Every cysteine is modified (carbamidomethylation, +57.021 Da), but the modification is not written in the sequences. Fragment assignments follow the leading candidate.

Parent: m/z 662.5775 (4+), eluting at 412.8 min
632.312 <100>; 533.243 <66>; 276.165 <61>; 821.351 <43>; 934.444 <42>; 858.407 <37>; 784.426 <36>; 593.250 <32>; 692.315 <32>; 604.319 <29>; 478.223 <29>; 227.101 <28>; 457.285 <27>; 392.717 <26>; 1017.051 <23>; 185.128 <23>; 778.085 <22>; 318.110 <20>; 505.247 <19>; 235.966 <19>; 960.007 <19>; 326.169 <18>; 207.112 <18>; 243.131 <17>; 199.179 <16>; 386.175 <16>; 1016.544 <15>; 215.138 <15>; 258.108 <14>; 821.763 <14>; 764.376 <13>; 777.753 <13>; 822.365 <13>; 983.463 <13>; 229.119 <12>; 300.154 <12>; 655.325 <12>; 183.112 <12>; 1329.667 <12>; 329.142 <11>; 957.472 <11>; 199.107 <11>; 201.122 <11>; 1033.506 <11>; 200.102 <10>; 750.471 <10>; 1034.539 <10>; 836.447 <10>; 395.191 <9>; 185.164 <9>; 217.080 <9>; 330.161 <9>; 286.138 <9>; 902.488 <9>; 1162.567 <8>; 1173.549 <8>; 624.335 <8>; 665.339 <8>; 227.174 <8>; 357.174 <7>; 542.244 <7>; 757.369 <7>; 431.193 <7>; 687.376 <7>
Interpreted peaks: 276.165 y2 | 478.223 y4 | 593.250 y5 | 692.315 y6 | 821.351 y7 | 934.444 y8 | 1033.506 y9 | 386.175 b3 | 533.243 b4 | 632.312 b5 | 858.407 b7 | 957.472 b8 | 1173.549 b10 | 505.247 a4 | 604.319 a5 | 185.128 int(LA) | 199.107 int(PE-28) | 200.102 int(AQ) | 201.122 int(EV-28) | 215.138 int(EL-28) | 217.080 int(SE) | 227.101 int(PE) | 229.119 int(EV) | 243.131 int(EL) | 258.108 int(QE) | 326.169 int(VPE) | 329.142 int(AQE) | 330.161 int(SEL) | 357.174 int(QEV) | 542.244 int(PEVSE) | 655.325 int(PEVSEL)
Possible identities: {"RDNFVPEVSELAQEVIEVDSDTR": "almost certain"}
PTMs: none; Formula: C112H179N31O43; Calculated mass: 2646.2773 Da; Mass error: +1.4 ppm; Explained intensity: 62%; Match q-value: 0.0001; Protein: Small ribosomal subunit protein eS17 (TRIADDRAFT_37356, B3RRT8); Measured neutral mass: 2646.281 Da

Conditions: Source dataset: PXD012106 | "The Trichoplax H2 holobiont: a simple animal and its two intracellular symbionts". The sample comes from Trichoplax sp. H2. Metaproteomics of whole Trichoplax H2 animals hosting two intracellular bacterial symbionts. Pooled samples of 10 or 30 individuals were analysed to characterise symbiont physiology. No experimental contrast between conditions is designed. Recorded for this sample: material: whole animals. Enzyme: trypsin. Fragment spectra were generated by HCD and measured on Q Exactive.